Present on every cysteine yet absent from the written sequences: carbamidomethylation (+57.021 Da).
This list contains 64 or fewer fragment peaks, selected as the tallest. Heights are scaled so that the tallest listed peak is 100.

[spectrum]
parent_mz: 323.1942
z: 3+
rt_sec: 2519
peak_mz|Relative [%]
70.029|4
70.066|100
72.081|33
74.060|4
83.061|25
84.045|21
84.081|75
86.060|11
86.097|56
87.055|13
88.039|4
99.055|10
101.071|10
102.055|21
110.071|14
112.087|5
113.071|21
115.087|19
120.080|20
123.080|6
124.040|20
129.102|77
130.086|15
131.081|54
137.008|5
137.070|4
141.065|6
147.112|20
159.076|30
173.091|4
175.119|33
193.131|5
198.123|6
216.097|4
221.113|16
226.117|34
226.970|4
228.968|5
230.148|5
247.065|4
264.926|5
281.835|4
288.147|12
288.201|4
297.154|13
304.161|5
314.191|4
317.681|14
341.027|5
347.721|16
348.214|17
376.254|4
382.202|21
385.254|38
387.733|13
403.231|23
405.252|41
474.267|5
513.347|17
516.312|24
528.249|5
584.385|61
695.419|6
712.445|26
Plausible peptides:
- ASPQAKPLR (secure, 99%)
Chemical formula: C42H74N14O12
Calculated monoisotopic mass: 966.5611 Da
Precursor error: -0.3 ppm
Explained intensity: 55%
Cleavages seen: 7 of 8
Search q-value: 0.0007
Observed mass: 966.561 Da
Residues whose order the peaks leave open: A1-S2
Peak annotations: Imm-P (70.066), Imm-Q-NH3 (84.045), Imm-K-NH3 (84.081), Imm-L/I (86.097), Imm-Q (101.071), Imm-R-NH3 (112.087), a2 (131.081), b2-H2O (141.065), b2 (159.076), y1 (175.119), y3 2+ (193.131), int PQ-CO (198.123), int PQ (226.117), y2 (288.201), int PQA (297.154), y6-NH3 2+ (348.214), y3 (385.254), y7 2+ (405.252), y4 (513.347), y5 (584.385), y6-NH3 (695.419), y6 (712.445)

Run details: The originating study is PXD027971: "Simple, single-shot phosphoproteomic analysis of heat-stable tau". Organisms in this study: Macaca mulatta and Rattus norvegicus. Enzyme: trypsin. Instrument: Q Exactive.